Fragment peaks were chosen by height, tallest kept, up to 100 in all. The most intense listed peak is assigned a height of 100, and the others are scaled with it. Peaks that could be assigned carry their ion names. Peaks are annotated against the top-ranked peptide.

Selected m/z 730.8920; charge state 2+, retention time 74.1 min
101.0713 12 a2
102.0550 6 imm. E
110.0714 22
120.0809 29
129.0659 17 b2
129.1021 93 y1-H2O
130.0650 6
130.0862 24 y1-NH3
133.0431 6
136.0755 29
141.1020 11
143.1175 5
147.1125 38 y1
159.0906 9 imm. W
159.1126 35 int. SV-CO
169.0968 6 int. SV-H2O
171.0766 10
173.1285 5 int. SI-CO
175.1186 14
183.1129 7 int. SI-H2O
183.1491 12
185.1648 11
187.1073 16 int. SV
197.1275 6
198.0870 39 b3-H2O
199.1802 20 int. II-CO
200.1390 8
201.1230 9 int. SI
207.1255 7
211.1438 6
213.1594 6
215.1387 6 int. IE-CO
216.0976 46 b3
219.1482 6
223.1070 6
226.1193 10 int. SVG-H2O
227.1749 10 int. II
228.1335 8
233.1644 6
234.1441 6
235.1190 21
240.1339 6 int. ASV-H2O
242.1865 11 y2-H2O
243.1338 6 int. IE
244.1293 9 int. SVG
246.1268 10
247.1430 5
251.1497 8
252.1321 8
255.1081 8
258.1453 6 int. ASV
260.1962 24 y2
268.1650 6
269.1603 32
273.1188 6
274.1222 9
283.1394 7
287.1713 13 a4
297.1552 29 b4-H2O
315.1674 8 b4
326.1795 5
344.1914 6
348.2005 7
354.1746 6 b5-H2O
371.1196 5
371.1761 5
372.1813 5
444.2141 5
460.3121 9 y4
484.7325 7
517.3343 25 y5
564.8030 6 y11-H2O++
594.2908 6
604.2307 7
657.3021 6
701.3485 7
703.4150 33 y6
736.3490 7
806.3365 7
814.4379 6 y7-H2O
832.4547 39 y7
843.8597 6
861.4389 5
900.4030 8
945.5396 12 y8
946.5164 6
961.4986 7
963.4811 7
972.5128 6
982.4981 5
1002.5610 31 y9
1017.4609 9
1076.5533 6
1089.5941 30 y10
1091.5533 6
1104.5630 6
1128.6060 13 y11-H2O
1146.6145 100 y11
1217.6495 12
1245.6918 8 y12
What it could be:
- GASVGSGIEWGSIIK [0.99]
Monoisotopic mass: 1459.7671 Da; Precursor error: +1.6 ppm; Backbone bonds with an ion: 12 of 14; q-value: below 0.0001

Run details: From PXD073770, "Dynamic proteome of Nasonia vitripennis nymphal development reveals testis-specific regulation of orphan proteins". The biological source of the sample is Nasonia vitripennis. Cleavage enzyme: trypsin. The mass spectrometer was Q Exactive HF.